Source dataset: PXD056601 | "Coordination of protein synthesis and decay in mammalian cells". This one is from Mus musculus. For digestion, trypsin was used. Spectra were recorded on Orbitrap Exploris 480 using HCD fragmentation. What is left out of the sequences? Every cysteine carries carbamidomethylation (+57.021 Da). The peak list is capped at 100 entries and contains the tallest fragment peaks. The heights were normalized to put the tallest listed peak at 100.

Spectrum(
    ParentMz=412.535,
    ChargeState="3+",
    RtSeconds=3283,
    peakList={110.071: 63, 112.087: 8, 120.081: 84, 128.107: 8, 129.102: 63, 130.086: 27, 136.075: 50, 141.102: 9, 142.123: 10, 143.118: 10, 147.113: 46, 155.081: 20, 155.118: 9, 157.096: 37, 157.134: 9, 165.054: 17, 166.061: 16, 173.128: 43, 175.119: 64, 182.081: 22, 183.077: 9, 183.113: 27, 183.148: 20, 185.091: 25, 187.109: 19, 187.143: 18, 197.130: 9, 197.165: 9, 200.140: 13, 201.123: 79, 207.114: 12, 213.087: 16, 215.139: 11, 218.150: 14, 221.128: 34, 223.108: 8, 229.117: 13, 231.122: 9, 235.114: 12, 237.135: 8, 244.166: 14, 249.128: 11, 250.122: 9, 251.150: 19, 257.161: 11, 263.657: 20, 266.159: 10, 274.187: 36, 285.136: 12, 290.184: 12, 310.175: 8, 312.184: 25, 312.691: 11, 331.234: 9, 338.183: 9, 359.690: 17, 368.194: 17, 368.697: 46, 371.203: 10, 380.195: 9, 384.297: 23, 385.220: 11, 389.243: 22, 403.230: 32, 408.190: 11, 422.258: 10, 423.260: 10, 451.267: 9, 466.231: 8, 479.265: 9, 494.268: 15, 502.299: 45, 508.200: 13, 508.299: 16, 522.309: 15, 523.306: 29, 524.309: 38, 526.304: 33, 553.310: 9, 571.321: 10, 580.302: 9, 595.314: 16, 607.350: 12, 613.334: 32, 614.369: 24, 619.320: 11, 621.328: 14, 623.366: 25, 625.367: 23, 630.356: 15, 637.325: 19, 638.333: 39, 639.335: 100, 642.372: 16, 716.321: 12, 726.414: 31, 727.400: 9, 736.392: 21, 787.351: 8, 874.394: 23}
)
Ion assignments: 147.113 y1 | 371.203 y3 | 716.321 y6 | 787.351 y7 | 874.394 y8 | 215.139 b2 | 621.328 b6 | 129.102 y1-H2O | 130.086 y1-NH3 | 197.130 b2-H2O | 187.143 a2 | 110.071 immonium H | 120.081 immonium F
Peptide: LTFSATEDHSK
How sure: firm, 99%
Modified residues: none
Elemental formula: C53H82N14O20
Intensity explained: 18%
Residues whose order the peaks leave open: L1-T2, E7-D8, H9-S10